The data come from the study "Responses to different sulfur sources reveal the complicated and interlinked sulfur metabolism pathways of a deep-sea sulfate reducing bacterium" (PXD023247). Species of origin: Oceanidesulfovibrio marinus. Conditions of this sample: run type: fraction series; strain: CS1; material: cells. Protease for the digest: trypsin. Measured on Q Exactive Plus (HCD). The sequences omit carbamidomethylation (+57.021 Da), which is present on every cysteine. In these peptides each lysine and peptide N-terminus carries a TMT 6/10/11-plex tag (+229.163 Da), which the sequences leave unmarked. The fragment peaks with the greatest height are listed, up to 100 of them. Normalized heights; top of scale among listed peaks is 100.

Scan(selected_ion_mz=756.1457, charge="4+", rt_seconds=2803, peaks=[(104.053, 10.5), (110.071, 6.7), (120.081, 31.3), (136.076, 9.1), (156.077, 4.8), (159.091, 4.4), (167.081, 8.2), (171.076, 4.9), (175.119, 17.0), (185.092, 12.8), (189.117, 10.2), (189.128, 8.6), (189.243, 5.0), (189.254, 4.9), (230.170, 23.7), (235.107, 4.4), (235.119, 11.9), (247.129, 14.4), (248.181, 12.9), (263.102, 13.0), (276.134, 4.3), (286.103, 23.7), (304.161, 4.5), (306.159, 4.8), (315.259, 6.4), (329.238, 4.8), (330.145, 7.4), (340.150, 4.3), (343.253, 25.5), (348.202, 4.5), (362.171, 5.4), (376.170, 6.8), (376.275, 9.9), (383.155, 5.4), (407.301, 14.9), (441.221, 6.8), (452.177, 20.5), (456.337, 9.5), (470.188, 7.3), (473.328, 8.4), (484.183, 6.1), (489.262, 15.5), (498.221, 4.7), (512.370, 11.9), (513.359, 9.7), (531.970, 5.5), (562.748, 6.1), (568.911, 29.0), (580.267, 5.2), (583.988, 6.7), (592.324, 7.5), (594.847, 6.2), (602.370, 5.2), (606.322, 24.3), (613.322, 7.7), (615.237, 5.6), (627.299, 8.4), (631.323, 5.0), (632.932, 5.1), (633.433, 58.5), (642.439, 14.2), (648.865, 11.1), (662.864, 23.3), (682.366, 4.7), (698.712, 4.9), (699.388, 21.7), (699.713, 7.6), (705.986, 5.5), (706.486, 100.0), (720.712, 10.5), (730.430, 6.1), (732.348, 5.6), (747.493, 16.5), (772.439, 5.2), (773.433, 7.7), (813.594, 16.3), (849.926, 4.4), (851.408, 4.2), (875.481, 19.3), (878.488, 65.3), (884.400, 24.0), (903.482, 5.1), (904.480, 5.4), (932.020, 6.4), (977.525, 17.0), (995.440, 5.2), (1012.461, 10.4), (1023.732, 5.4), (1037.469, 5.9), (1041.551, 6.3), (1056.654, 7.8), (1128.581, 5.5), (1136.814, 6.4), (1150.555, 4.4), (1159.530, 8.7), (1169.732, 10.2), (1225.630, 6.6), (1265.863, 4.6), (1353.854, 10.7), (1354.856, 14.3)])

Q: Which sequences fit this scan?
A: VIAPHDDPHIPSIAGIFQGAEWHER, probability 99%

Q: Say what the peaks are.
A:
mz,ion
110.071,Imm-H
120.081,Imm-F
159.091,Imm-W
175.119,y1
230.170,whole tag
304.161,y2
329.238,b1
348.202,int(PHI)
441.221,y3
489.262,b7(2+)
498.221,y8-17(2+)
513.359,b3
580.267,y9(2+)
583.988,b15(3+)
606.322,b9(2+)
627.299,y4
662.864,b10(2+)
875.481,b15(2+)
884.400,y7
932.020,b16(2+)
977.525,b7
995.440,y8-17
1012.461,y8
1159.530,y9

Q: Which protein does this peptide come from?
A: NADH-quinone oxidoreductase subunit C (E8L03_14950, A0ABX6NKK3), residues 134 to 158; it is shared, with other genes numbering 1.

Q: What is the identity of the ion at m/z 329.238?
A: m/z: 329.238 | Ion: b1 | Description: the first residue (V), charge 1+

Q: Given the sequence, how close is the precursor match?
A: The computed m/z is 756.1438; the error is therefore +2.6 ppm.

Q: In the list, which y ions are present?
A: y1, y2, y3, y4, y7, y8 and y9.